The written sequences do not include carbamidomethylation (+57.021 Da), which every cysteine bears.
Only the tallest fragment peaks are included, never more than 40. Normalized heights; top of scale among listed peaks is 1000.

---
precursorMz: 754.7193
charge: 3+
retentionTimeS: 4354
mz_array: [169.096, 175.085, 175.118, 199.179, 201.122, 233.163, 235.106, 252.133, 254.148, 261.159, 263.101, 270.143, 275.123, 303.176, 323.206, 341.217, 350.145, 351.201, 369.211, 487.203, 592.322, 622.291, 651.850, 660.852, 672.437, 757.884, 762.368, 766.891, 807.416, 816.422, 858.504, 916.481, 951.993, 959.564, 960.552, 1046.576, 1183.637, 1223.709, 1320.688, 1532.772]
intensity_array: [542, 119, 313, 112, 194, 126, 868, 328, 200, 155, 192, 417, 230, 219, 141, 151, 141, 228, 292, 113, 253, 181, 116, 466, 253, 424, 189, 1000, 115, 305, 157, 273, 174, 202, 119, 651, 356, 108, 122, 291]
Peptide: DFPATVVPDHHSTADITALVR
Assignment confidence: secure
Chemical formula: C100H156N28O32; Error: -3.5 ppm; Share of listed intensity explained: 79%; Backbone bonds with an ion: 11 of 20; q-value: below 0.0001; Species: Nitrospira moscoviensis; Neutral mass: 2261.136 Da; Residues the ladder does not order: D1-F2, T5-V6, P8-D9, S12-T13, A14-D15, I16-V20
Assignments: 766.891 = y14²⁺, 235.106 = a2, 1046.576 = y10, 169.096 = int. PA, 660.852 = y12²⁺, 757.884 = y14-H2O²⁺, 270.143 = int. PAT, 1183.637 = y11, 252.133 = int. PAT-H2O, 175.118 = y1, 816.422 = y15²⁺, 369.211 = int. PATV, 1532.772 = y14, 916.481 = y17²⁺, 672.437 = y6, 592.322 = y11²⁺, 275.123 = int. HH, 201.122 = int. TV, 263.101 = b2, 951.993 = y18²⁺, 858.504 = y8, 350.145 = int. PDH, 1320.688 = y12, 651.850 = y12-H2O²⁺, 807.416 = y15-H2O²⁺, 487.203 = int. PDHH

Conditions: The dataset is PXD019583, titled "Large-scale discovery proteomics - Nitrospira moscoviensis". Derived from Nitrospira moscoviensis. Recorded for this sample: run type: fraction series; strain: M-1; genome: NZ_CP011801.1; material: cells; medium: NOB mineral salts medium with nitrite; setting: membrane bioreactor, steady state; extract: soluble protein fraction, high pH reversed-phase fractionated; fraction: high pH fraction 6. Proteolysis was carried out with trypsin. MS/MS acquired on Q Exactive.